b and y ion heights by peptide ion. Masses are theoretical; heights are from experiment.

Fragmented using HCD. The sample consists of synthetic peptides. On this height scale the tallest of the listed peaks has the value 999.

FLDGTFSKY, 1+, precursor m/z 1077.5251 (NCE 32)
(261.16,519) "b2"
(310.18,999) "y2"
(376.19,529) "b3"
(397.21,819) "y3"
(433.21,180) "b4"
(534.26,470) "b5"
(544.28,809) "y4"
(645.32,310) "y5"
(681.32,200) "b6"
(702.35,879) "y6"
(768.36,200) "b7"
(817.37,559) "y7"
(896.45,240) "b8"
(930.46,170) "y8"

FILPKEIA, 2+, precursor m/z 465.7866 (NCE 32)
(203.14,40) "y2"
(261.16,789) "b2"
(279.17,40) "y5++"
(332.18,30) "y3"
(335.71,40) "y6++"
(374.24,30) "b3"
(460.28,210) "y4"
(557.33,999) "y5"
(670.41,709) "y6"
(728.43,100) "b6"
(783.50,40) "y7"
(841.52,20) "b7"

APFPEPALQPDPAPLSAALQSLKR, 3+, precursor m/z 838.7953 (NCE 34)
(169.10,719) "b2"
(175.12,310) "y1"
(303.21,90) "y2"
(316.17,230) "b3"
(372.74,40) "y6++"
(408.26,50) "y7++"
(413.22,70) "b4"
(416.30,70) "y3"
(443.78,50) "y8++"
(487.29,210) "y9++"
(503.33,240) "y4"
(542.26,300) "b5"
(543.84,80) "y10++"
(592.36,979) "y11++"
(627.88,70) "y12++"
(631.39,280) "y5"
(639.31,70) "b6"
(676.41,270) "y13++"
(710.35,330) "b7"
(733.92,20) "y14++"
(744.47,310) "y6"
(782.45,170) "y15++"
(815.51,360) "y7"
(823.43,280) "b8"
(846.48,10) "y16++"
(886.55,280) "y8"
(938.54,20) "y18++"
(951.49,440) "b9"
(973.58,689) "y9"
(987.06,70) "y19++"
(1086.66,190) "y10"
(1100.11,30) "y21++"
(1163.57,320) "b11"
(1173.64,20) "y22++"
(1183.72,999) "y11"
(1254.75,80) "y12"
(1260.63,10) "b12"
(1331.66,140) "b13"
(1351.81,300) "y13"
(1466.83,20) "y14"
(1563.89,140) "y15"

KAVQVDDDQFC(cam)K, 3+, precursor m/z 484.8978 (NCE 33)
(147.11,450) "y1"
(200.14,320) "b2"
(214.14,150) "b4++"
(227.61,30) "y3++"
(299.21,450) "b3"
(307.14,999) "y2"
(321.18,20) "b6++"
(349.15,20) "y5++"
(427.27,809) "b4"
(454.21,959) "y3"
(526.33,400) "b5"
(582.27,320) "y4"
(641.36,220) "b6"
(697.30,390) "y5"
(756.39,150) "b7"
(812.32,559) "y6"
(871.42,130) "b8"
(927.35,450) "y7"
(999.47,70) "b9"
(1026.42,60) "y8"
(1146.54,10) "b10"

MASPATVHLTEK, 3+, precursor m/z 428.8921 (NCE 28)
(147.11,80) "y1"
(203.08,220) "b2"
(276.16,30) "y2"
(290.12,70) "b3"
(314.18,30) "y5++"
(363.71,10) "y6++"
(377.20,80) "y3"
(414.23,50) "y7++"
(449.75,90) "y8++"
(490.29,100) "y4"
(498.28,999) "y9++"
(541.80,380) "y10++"
(577.31,90) "y11++"
(627.35,190) "y5"
(726.41,110) "y6"
(827.46,240) "y7"
(898.50,190) "y8"
(995.55,90) "y9"

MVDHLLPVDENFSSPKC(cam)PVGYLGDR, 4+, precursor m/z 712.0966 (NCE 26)
(175.12,94) "y1"
(312.16,94) "y5++"
(347.17,219) "y3"
(403.72,125) "b7++"
(438.73,62) "y8++"
(460.25,219) "y4"
(483.20,31) "b4"
(518.75,62) "y9++"
(575.28,62) "b10++"
(596.29,187) "b5"
(623.31,125) "y5"
(631.32,250) "y11++"
(632.31,94) "b11++"
(674.84,156) "y12++"
(680.34,999) "y6"
(705.84,125) "b12++"
(709.37,624) "b6"
(718.35,437) "y13++"
(779.40,62) "y7"
(791.89,219) "y14++"
(848.91,156) "y15++"
(876.46,219) "y8"
(905.49,125) "b8"
(913.43,62) "y16++"
(970.94,125) "y17++"
(985.46,219) "b17++"
(1020.52,156) "b9"
(1036.49,94) "y9"
(1083.52,31) "b19++"
(1149.56,62) "b10"
(1263.60,94) "b11"

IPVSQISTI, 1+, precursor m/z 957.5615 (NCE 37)
(132.10,29) "y1"
(211.14,999) "b2"
(233.15,114) "y2"
(310.21,414) "b3"
(320.18,43) "y3"
(397.24,357) "b4"
(525.30,856) "b5"
(638.39,86) "b6"
(844.48,14) "y8"

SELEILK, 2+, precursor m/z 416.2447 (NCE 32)
(147.11,450) "y1"
(217.08,789) "b2"
(260.20,689) "y2"
(308.21,20) "y5++"
(330.17,70) "b3"
(373.28,370) "y3"
(459.21,60) "b4"
(502.32,320) "y4"
(615.41,999) "y5"
(744.45,110) "y6"